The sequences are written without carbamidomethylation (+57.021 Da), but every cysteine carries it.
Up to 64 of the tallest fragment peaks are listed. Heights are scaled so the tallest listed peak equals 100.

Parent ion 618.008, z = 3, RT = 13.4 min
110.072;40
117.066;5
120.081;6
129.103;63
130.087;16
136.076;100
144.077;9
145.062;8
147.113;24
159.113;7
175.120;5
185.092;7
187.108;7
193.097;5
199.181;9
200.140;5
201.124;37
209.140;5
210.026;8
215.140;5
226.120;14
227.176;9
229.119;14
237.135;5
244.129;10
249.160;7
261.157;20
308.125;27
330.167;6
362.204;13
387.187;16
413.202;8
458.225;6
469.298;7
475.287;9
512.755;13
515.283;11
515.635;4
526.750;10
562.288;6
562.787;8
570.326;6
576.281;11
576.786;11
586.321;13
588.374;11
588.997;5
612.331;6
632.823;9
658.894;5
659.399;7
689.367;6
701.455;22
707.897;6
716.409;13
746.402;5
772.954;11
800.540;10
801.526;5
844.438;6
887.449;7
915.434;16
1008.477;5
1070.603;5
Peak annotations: 147.11 y1, 261.16 y2, 362.20 y3, 475.29 y4, 588.37 y5, 701.46 y6, 800.54 y7, 469.30 y8^2, 658.89 y11^2, 716.41 y12^2, 772.95 y13^2, 515.64 y13^3, 589.00 y15^3, 145.06 b2, 308.13 b3, 915.43 b8, 458.23 b8^2, 526.75 b9^2, 576.28 b10^2, 632.82 b11^2, 689.37 b12^2, 129.10 y1-H2O, 130.09 y1-NH3, 244.13 y2-NH3, 707.90 y12-NH3^2, 844.44 b15-H2O^2, 117.07 a2, 612.33 precursor-NH3^3, 199.18 int(IL-CO), 201.12 int(ID-CO), 209.14 int(HV-CO), 215.14 int(LT), 227.18 int(IL), 229.12 int(ID), 237.14 int(HV), 110.07 immonium H, 136.08 immonium Y, 576.79 b10^2 M+1, 659.40 y11^2 M+1
Possible identities: {"SGYIDKNHHVILLTNK": "99%"}
Monoisotopic mass: 1851.0003 Da; Explained intensity: 75%; Cleavages seen: 13 of 15; Source protein: DnaJ protein, putative (PF3D7_0823800, Q8IB72); Precursor neutral mass: 1851.002 Da; Residues whose order the peaks leave open: K6-H8

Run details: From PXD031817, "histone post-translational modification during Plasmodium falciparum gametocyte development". Derived from Plasmodium falciparum 3D7. Experimental condition: strain: 3D7; material: gametocytes; extract: acid-extracted histones, in-gel digest. Proteins were subjected to digestion with trypsin. Run on Q Exactive Plus.